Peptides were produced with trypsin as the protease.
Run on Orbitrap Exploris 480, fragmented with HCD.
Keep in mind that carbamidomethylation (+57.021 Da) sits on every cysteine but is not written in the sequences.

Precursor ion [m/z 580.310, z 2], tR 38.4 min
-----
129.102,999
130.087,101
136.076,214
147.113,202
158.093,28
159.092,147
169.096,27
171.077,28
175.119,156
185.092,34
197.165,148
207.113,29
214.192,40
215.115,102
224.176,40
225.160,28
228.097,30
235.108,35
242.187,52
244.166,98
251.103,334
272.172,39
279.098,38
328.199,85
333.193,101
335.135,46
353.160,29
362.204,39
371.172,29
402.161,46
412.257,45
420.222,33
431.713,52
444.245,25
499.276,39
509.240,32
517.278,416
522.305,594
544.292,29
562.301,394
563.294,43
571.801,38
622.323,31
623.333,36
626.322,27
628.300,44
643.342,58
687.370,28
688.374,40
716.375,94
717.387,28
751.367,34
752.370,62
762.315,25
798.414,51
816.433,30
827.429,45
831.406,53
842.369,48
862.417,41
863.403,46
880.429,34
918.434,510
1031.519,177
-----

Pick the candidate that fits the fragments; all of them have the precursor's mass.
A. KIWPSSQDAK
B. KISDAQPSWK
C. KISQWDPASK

KISDAQPSWK, labeled B. The number of matched b and y ions is 5 for A, 12 for B and 5 for C.

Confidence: 99%
Annotation:
147.113: y1
333.193: y2
420.222: y3
517.278: y4
716.375: y6
831.406: y7
918.434: y8
1031.519: y9
242.187: b2
444.245: b4
643.342: b6
827.429: b8
129.102: y1-18
130.087: y1-17
224.176: b2-18
225.160: b2-17
626.322: b6-17
214.192: a2
571.801: prec-17(2+)
353.160: PSW-18 internal
371.172: PSW internal
402.161: SDAQ internal
159.092: imm(W)
Probable second peptide in the scan: DYQELM(ox)NTK, charge 2, m/z 579.26; its peaks: b2 279.098, y3 362.204, y4 509.240, y5 622.323, y6 751.367